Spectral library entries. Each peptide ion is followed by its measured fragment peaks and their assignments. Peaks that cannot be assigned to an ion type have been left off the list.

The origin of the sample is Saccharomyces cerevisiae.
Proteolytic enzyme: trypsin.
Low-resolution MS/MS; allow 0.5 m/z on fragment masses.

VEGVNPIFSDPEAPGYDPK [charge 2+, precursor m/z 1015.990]
244.21 19 y2
286.18 48 b3
357.26 25 a4
359.24 11 y3
385.25 15 b4
471.30 17 a5
482.27 14 b5-NH3
499.29 85 b5
500.29 19 b5 isotope
561.31 8 y5-H2O
579.32 8 y5 or b6-NH3
596.34 24 b6
676.37 100 y6
677.37 38 y6 isotope
681.43 8 a7
692.40 10 b7-NH3
709.43 40 b7
710.43 21 b7 isotope
730.34 9 y7-NH3
747.40 16 y7
766.90 23 y14++
823.92 21 y15++
856.49 27 b8
857.49 14 b8 isotope
901.98 6 y17++
973.50 35 y9
974.49 25 y9 isotope
1058.55 19 b10
1059.55 8 b10 isotope
Chance of being right: 99%